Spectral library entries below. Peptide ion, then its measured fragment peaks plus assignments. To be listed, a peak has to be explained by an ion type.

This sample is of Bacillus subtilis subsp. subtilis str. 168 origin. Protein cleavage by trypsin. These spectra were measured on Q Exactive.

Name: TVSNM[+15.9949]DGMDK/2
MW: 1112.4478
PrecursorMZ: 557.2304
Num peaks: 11
129.1022 115 y(1)-H2O
130.0866 32 y(1)-NH3
147.1131 41 y(1)
173.1286 999 a(2)
201.1240 137 b(2)
262.1400 72 y(2)
450.1991 73 y(4)
565.2273 38 y(5)
712.2687 21 y(6)
849.3381 228 y(8)-CH4SO
913.3397 190 y(8)
P(correct): 99%

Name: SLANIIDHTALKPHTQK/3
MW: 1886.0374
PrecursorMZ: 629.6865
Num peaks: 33
110.0716 68 imm H
129.1024 103 y(1)-H2O
130.0865 29 y(1)-NH3
147.1126 61 y(1)
173.1286 999 a(2)
186.0876 124 AN internal
199.1806 59 II-CO internal
200.1393 51 NI-CO internal
201.1235 366 b(2)
227.1756 31 II internal
228.1340 37 NI internal
235.1187 35 PH internal
239.1144 18 HT internal
253.0931 21 DH internal
254.1498 22 b(3)-H2O
272.1600 55 b(3)
275.1703 19 y(2)
299.1713 77 LAN internal
376.2202 59 y(3)
386.2050 35 b(4)
571.8306 18 y(10)-H2O++
592.3195 51 y(5)-H2O
610.3315 160 y(5)
738.4219 38 y(6)
851.5044 20 y(7)
922.5481 40 y(8)
1023.5874 34 y(9)
1160.6547 49 y(10)
1275.6750 67 y(11)
1388.7607 44 y(12)
1615.8960 63 y(14)
1668.9091 40 y(15)-H2O
1686.9269 142 y(15)
P(correct): 99%